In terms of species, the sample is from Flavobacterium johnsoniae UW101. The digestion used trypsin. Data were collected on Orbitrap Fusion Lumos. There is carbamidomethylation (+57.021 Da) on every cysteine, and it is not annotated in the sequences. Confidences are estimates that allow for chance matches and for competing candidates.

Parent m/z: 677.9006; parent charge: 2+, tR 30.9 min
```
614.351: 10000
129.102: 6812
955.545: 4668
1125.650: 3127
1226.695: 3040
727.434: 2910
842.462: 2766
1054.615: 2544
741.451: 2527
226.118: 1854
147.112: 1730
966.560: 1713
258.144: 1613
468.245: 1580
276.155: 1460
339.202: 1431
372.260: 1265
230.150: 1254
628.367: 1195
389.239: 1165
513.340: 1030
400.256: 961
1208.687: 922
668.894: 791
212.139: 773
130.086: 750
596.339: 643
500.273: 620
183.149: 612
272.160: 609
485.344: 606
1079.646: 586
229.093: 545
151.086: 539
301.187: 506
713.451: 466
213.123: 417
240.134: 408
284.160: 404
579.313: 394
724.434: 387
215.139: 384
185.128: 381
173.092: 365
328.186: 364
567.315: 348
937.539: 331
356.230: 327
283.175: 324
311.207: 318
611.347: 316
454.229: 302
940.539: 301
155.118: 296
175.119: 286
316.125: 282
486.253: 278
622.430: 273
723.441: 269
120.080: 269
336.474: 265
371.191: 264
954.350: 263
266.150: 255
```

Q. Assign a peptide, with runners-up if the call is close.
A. KTAVLDIPQIEK
Probability: 0.99

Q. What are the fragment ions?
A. 129.102 (y1-H2O), 130.086 (y1-NH3), 147.112 (y1), 173.092 (int TA), 212.139 (b2-H2O), 213.123 (b2-NH3), 226.118 (int PQ), 230.150 (b2), 258.144 (y2-H2O), 272.160 (int TAV), 276.155 (y2), 283.175 (b3-H2O), 284.160 (b3-NH3), 301.187 (b3), 328.186 (int VLD), 339.202 (int IPQ), 371.191 (int QIE), 372.260 (a4), 389.239 (y3), 400.256 (b4), 454.229 (int DIPQ), 468.245 (int PQIE), 485.344 (a5), 500.273 (y4-NH3), 513.340 (b5), 596.339 (y5-H2O), 614.351 (y5), 628.367 (b6), 668.894 (parent-H2O++), 713.451 (a7), 723.441 (b7-H2O), 727.434 (y6), 741.451 (b7), 842.462 (y7), 937.539 (y8-H2O), 955.545 (y8), 966.560 (b9), 1054.615 (y9), 1079.646 (b10), 1125.650 (y10), 1208.687 (b11), 1226.695 (y11)

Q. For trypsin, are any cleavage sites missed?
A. Missed sites: 1, after K1.

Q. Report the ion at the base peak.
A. m/z 614.351, ion y5, the last 5 residues (PQIEK), charge 1+.

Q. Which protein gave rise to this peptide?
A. PKD domain containing protein (Fjoh_0604, A5FMD4), residues 100 to 111.